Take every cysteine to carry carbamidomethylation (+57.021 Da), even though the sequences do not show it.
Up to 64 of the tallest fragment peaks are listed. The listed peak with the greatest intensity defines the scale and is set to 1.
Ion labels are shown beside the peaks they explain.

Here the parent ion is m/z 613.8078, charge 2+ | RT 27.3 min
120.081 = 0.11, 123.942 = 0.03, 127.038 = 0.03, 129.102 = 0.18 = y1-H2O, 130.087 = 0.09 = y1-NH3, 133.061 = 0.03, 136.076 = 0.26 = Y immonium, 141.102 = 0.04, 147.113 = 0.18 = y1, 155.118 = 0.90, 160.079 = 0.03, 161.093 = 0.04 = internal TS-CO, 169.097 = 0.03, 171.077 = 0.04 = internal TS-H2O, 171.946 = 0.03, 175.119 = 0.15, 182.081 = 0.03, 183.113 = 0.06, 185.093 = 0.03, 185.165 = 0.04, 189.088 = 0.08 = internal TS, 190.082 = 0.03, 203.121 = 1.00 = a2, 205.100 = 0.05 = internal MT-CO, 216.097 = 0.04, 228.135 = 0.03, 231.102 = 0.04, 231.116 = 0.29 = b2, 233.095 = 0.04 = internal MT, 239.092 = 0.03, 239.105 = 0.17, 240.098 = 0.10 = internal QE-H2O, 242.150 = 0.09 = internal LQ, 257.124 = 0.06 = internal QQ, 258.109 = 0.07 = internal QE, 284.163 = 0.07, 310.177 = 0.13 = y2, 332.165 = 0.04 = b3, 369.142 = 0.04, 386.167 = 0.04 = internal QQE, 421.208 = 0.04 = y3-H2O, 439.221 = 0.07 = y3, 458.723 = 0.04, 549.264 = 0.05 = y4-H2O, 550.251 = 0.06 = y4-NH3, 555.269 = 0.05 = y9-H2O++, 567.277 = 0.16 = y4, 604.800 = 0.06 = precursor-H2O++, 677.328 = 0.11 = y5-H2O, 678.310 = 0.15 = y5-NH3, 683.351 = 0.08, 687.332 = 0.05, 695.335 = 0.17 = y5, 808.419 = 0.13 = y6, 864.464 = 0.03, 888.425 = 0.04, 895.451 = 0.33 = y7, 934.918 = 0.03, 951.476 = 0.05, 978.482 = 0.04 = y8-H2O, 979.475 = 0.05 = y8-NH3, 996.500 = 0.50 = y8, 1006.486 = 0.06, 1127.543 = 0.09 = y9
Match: VMTSLQQEYK
Confidence: 99%
Modifications: none | Calculated mass: 1225.6013 Da | Explained intensity: 67% | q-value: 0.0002 | Source protein: Focal adhesion kinase 1 (PTK2, Q05397) | Position in protein: 1008-1017 | Species: Homo sapiens | Precursor neutral mass: 1225.601 Da | Termini: one end was not made by the enzyme | Residues whose order the peaks leave open: none

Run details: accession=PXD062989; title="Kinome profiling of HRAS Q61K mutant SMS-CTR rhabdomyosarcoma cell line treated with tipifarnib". Origin (species): Homo sapiens. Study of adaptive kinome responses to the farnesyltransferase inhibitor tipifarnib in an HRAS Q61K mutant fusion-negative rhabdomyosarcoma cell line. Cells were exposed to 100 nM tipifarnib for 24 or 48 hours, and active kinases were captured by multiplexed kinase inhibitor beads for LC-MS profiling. Experimental condition: strain: SMS-CTR; material: rhabdomyosarcoma cell line; genotype: HRAS Q61K mutant; extract: multiplexed kinase inhibitor bead enrichment. The protease here was trypsin. Instrument and fragmentation method: Q Exactive HF, HCD.